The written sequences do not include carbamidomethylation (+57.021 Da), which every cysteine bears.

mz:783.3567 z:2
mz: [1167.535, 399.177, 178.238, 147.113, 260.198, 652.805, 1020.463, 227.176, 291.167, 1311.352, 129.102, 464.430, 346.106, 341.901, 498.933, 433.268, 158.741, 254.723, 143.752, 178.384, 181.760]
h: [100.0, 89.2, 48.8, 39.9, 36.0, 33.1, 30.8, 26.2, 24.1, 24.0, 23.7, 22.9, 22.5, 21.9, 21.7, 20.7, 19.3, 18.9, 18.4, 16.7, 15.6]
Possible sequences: {"FNHFEDQEQMIK": "90%"}
Modifications: none | Monoisotopic mass: 1564.6980 Da | Mass error: +0.5 ppm | Cleavages seen: 5 of 11 | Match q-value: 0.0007 | Protein: Alpha-2-macroglobulin receptor-associated protein (LOC113496681, A0A7E5VTW7) | Taxon: Trichoplusia ni
Peak annotations:
mz,ion
129.102,y1-H2O
147.113,y1
260.198,y2
399.177,b3
652.805,y10++
1020.463,y8
1167.535,y9

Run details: Species in the dataset: Spodoptera frugiperda and Trichoplusia ni. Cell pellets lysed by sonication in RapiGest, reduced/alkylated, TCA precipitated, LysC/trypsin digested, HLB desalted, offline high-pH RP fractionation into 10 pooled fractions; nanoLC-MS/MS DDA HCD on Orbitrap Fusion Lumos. The sample: strain: High Five; material: cells; extract: tryptic peptides, high pH reversed-phase prefractionated; method: MaxQuant Andromeda peak list, HCD FTMS. The enzyme used for digestion was trypsin. The peak lists were processed by MaxQuant, which moves fragments of known charge to their 1+ m/z.